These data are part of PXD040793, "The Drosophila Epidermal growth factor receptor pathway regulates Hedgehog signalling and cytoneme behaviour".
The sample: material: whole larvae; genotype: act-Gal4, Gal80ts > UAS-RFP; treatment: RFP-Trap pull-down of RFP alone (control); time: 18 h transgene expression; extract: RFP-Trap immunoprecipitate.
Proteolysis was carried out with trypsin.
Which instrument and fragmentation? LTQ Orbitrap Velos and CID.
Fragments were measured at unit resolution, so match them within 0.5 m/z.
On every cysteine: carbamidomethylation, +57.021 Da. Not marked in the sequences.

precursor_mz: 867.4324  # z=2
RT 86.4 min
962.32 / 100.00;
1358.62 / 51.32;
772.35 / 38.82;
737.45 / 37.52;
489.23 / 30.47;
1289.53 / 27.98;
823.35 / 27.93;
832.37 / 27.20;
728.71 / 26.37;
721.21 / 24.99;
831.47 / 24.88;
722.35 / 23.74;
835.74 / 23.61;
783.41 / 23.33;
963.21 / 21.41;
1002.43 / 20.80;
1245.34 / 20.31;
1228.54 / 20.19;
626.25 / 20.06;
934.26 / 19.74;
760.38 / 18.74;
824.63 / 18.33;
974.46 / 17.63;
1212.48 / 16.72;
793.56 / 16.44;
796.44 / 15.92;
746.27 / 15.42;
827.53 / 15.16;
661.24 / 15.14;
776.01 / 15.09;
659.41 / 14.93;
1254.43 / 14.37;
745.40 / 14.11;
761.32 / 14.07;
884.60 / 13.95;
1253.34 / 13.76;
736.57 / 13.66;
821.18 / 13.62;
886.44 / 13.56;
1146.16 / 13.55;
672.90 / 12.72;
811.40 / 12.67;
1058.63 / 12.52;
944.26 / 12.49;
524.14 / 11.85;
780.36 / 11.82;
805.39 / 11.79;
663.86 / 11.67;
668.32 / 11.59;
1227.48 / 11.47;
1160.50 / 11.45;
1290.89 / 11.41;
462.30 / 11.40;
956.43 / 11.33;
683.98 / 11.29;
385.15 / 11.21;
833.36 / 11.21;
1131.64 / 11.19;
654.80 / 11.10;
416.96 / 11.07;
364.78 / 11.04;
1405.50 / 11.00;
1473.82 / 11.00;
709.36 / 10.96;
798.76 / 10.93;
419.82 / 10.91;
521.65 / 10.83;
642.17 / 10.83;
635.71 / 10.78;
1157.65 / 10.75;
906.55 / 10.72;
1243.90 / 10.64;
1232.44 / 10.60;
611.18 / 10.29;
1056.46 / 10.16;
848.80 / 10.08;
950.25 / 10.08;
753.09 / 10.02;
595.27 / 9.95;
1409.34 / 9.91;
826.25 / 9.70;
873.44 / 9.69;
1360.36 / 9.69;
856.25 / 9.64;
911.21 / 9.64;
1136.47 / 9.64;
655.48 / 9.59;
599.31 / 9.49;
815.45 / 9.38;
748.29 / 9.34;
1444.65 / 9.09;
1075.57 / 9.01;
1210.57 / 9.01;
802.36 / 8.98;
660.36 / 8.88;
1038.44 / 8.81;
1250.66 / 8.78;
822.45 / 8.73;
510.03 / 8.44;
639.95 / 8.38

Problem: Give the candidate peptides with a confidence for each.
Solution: TTLENGGVTTTGILDQN (almost certain)

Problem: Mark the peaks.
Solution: y4 = 489.23 | b6-NH3 = 599.31 | y6 = 659.41 | y7 = 760.38 | b8 = 772.35 | b9-NH3 = 856.25 | b9 = 873.44 | b10-H2O = 956.43 | y9 = 962.32 | y9 M+1 = 963.21 | b10 = 974.46 | b11 = 1075.57 | b13-H2O = 1227.48 | b13-NH3 = 1228.54 | y13 = 1289.53 | b14 = 1358.62 | b15 = 1473.82

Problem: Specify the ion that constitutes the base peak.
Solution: Peak at m/z 962.32, assigned y9: the last 9 residues (TTTGILDQN), charge 1+.

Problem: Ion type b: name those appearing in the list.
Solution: b8, b9, b10, b11, b14 and b15.

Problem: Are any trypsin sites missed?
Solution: Missed cleavages: none.

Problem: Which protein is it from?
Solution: Very long-chain specific acyl-CoA dehydrogenase, mitochondrial (CG7461-RB, C9QPI7), residues 628 to 644 (shared; other genes: 1).